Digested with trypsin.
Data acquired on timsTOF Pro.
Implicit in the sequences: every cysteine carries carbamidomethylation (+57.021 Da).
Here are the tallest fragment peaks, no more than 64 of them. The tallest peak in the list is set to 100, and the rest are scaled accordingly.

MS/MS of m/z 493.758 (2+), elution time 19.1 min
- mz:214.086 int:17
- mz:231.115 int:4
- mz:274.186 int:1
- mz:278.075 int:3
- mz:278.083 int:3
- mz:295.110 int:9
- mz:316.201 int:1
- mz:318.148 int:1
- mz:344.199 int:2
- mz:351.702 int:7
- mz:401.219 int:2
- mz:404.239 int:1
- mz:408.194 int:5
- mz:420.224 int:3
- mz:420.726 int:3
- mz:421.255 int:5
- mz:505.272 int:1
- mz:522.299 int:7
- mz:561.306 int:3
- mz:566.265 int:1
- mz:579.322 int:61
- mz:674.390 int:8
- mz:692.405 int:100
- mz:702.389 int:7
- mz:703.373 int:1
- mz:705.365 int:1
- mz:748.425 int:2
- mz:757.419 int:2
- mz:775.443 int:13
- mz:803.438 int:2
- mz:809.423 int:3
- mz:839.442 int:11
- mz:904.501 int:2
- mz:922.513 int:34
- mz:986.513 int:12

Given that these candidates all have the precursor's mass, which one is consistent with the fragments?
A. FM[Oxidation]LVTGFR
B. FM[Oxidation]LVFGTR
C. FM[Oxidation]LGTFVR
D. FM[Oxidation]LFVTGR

It's C: FM[Oxidation]LGTFVR. Matching b and y ions: 6 for A, 6 for B, 10 for C and 6 for D.

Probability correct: 0.99
Peak assignments:
- y6, 692.405
- y5, 579.322
- y7-CH4SO, 775.443
- prec, 986.513
- y7, 839.442
- b2, 295.110
- y6-H2O, 674.390
- y4, 522.299
- b3, 408.194
- y3, 421.255
- y7++ M+1, 420.726
- y7++, 420.224
- y5-H2O, 561.306
- b4-CH4SO, 401.219
- y2, 274.186
- y4-NH3, 505.272
- b5, 566.265
- internal-M[Oxidation]LG, 318.148